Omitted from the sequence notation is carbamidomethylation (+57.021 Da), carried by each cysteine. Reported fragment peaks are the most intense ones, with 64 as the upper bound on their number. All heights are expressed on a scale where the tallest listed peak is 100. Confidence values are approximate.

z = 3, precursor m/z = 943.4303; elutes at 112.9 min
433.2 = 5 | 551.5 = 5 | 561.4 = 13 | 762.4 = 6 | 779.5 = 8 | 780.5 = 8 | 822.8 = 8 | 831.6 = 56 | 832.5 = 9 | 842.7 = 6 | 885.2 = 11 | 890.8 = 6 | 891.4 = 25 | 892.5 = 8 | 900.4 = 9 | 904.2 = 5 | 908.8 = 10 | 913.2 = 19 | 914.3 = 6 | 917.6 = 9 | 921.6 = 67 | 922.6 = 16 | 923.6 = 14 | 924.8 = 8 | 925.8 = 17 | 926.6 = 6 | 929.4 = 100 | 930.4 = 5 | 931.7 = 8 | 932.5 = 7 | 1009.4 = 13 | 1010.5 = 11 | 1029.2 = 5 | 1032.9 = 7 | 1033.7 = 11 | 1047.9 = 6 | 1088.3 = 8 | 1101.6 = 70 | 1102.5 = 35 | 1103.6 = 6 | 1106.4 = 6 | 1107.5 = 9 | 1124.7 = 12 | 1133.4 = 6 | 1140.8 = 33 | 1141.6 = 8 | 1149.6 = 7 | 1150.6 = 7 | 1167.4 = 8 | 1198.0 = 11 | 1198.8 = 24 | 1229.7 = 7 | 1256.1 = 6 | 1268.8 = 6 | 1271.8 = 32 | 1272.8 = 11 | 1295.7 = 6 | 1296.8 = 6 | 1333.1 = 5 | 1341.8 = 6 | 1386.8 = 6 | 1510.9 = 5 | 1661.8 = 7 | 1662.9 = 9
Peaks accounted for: 762.4 (y6), 891.4 (y7), 1101.6 (y9), 551.5 (y9(2+)), 1229.7 (y10), 1661.8 (y14), 831.6 (y14(2+)), 1032.9 (y17(2+)), 1140.8 (y19(2+)), 1198.0 (y20(2+)), 1271.8 (y21(2+)), 1167.4 (b9), 913.2 (b15(2+)), 1341.8 (b22(2+)), 1088.3 (y18-18(2+)), 822.8 (y14-18(2+) or y14-17(2+)), 892.5 (y7 13C), 1102.5 (y9 13C), 1662.9 (y14 13C)
Suggested sequence: (+43.01)-DKFDSQCGWPSFTKPIEEEVEEK (medium) or DK(+43.01)FDSQCGWPSFTKPIEEEVEEK (very low)
The doubt is over which residue is modified.
Source protein: Peptide methionine sulfoxide reductase MsrB (msrB, P54155)
Protein positions: 56-78
Protein's organism: Bacillus subtilis
Precursor neutral mass: 2827.269 Da

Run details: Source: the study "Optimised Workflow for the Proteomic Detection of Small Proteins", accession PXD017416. The sample comes from Bacillus subtilis subsp. subtilis str. 168. Sample conditions: strain: 168 trp+; material: cells; extract: Lys-C digest; method: LTQ Orbitrap Elite, CID. Spectra were acquired by CID fragmentation. Fragment masses are of low resolution, good to about 0.5 m/z.